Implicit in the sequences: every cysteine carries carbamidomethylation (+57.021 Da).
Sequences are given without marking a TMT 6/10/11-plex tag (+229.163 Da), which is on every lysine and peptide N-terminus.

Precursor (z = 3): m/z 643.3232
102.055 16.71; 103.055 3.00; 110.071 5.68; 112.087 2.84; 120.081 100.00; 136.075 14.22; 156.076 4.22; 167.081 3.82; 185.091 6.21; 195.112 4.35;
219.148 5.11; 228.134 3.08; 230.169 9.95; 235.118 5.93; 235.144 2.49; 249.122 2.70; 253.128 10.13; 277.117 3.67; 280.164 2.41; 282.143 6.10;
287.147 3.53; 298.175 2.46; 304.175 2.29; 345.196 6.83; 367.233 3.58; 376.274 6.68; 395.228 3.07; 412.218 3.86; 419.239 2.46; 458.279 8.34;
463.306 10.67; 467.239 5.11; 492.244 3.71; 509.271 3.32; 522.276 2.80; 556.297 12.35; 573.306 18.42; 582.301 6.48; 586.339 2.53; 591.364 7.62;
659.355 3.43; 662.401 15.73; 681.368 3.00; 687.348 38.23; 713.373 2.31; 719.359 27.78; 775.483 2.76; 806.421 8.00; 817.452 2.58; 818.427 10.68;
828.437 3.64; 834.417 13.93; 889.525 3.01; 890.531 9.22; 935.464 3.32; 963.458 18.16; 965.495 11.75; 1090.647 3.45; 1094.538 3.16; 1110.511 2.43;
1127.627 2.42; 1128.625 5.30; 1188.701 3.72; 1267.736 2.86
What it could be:
1. DIDNFEFVYFRPH: 99%
Elemental formula: C89[13C]4H127N20[15N]O24
Monoisotopic mass: 1926.9467 Da
Mass error: +0.5 ppm
Bonds covered: 11 of 12
Protein match: 3-keto-disaccharide hydrolase domain-containing protein (NEMVEDRAFT_v1g246689, A7SQ30)
Taxon: Nematostella vectensis
Peptide ends: one end was not made by the enzyme
Ion assignments:
m/z 102.055: imm(E)
m/z 110.071: imm(H)
m/z 112.087: imm(R-NH3)
m/z 120.081: imm(F)
m/z 136.075: imm(Y)
m/z 156.076: y1
m/z 230.169: intact tag
m/z 235.118: y2-H2O
m/z 249.122: int FE-CO
m/z 253.128: y2
m/z 277.117: int FE
m/z 304.175: int FR
m/z 345.196: b1
m/z 458.279: b2
m/z 467.239: int YFR
m/z 556.297: y4
m/z 573.306: b3
m/z 659.355: a4
m/z 687.348: b4
m/z 719.359: y5
m/z 806.421: a5
m/z 818.427: y6
m/z 834.417: b5
m/z 935.464: a6
m/z 963.458: b6
m/z 965.495: y7
m/z 1094.538: y8

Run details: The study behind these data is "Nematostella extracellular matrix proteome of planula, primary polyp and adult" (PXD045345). Organism of origin: Nematostella vectensis. Protease used: trypsin. The mass spectrometer used for acquisition was Q Exactive.